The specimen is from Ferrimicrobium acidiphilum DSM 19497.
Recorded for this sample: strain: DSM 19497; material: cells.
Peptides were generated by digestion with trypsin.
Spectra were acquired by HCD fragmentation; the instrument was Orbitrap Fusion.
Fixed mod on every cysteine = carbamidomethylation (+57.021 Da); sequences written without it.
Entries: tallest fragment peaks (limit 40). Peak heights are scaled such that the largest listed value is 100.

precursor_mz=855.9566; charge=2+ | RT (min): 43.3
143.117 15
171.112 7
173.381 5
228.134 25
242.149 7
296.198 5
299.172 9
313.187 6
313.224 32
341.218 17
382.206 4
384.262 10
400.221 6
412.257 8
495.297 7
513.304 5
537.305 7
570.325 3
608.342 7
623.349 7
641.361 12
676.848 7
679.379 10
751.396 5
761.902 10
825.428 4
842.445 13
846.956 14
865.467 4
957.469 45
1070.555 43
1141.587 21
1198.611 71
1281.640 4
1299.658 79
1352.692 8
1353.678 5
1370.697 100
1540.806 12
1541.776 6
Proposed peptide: AVGIATGAIDYAANYIK - 99%
Modified residues: none
Monoisotopic mass: 1709.8988 Da
Share of listed intensity explained: 92%
From protein: Acyl-CoA dehydrogenase (acdA3, A0A0D8FWK1)
Residues: 269-285
Taxon: Ferrimicrobium acidiphilum
Peptide ends: one end was not made by the enzyme
Order taken from the database: A1-V2, N14-K17
Fragment annotation: {"143.117": "a2", "171.112": "b2", "228.134": "b3", "242.149": "internal GIA", "313.224": "a4", "341.218": "b4", "384.262": "a5", "412.257": "b5", "495.297": "b6-H2O", "513.304": "b6", "537.305": "y4", "570.325": "b7", "608.342": "y5", "623.349": "b8-H2O", "641.361": "b8", "676.848": "y13-H2O^2+", "679.379": "y6", "761.902": "y15-H2O^2+", "842.445": "y7", "846.956": "precursor-H2O^2+", "957.469": "y8", "1070.555": "y9", "1141.587": "y10", "1198.611": "y11", "1281.640": "y12-H2O", "1299.658": "y12", "1352.692": "y13-H2O", "1353.678": "y13-NH3", "1370.697": "y13", "1540.806": "y15"}